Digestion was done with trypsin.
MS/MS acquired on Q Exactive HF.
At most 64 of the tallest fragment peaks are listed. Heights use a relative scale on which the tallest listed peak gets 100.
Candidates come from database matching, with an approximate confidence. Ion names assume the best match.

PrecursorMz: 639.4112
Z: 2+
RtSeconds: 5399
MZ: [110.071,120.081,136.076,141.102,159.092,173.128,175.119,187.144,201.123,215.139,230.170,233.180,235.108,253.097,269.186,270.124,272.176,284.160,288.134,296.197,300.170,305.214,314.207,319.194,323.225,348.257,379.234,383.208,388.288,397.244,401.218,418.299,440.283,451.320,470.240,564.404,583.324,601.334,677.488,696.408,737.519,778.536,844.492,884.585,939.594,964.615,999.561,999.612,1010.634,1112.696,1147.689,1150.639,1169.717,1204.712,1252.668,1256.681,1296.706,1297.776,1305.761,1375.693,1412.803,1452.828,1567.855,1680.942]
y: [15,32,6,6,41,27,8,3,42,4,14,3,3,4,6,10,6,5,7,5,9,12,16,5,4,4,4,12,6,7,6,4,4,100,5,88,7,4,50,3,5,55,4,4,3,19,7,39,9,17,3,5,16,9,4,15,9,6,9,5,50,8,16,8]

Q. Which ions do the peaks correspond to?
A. y1+ 451.320, y2+ 564.404, y4+ 778.536, y3+ 677.488, b2+ 201.123, imm. W 159.092, a2+ 173.128, y5+ 964.615, b3+ 314.207, whole tag 305.214, internal-IWT-H2O 383.208, internal-WT-H2O 270.124, internal-IW 300.170, internal-WT 288.134, b5-H2O+ 583.324, internal-IWT 401.218, internal-IW-CO 272.176, b3-H2O+ 296.197, b5+ 601.334, internal-TL 215.139, b6-H2O+ 696.408, internal-TL-CO 187.144

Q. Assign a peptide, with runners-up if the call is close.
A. SLIWTLLK[+304.2071]
Posterior probability: 99%

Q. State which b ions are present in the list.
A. b2, b3 and b5.

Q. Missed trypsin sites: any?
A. There are none.

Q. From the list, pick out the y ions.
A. y1, y2, y3, y4 and y5.